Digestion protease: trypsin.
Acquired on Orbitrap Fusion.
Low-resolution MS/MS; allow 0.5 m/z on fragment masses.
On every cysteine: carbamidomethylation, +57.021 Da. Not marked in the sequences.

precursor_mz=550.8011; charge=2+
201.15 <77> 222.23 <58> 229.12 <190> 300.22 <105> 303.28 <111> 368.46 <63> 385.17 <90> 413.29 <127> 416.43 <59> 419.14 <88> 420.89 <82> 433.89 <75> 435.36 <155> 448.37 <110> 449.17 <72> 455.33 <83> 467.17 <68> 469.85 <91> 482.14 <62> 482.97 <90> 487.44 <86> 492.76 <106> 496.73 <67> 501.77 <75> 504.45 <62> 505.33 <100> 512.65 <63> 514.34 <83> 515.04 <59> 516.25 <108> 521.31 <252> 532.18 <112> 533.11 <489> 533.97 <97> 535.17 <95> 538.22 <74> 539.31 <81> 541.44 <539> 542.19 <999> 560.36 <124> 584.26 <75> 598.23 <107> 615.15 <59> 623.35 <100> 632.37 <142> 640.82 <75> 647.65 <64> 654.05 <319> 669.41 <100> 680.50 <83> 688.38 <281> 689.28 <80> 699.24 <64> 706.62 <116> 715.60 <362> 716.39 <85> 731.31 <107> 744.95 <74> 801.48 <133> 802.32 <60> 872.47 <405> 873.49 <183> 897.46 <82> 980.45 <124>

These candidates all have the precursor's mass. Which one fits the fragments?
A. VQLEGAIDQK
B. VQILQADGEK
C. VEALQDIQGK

Answer: C
Compare the matched b and y ions: 3 for A, 3 for B and 9 for C.

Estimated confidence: 99%
Assigned peaks: 201.15 a2; 229.12 b2; 300.22 b3; 413.29 b4; 542.19 prec-H2O++; 560.36 y5; 688.38 y6; 689.28 y6 iso1; 801.48 y7; 802.32 y7 iso1; 872.47 y8; 873.49 y8 iso1; 897.46 b8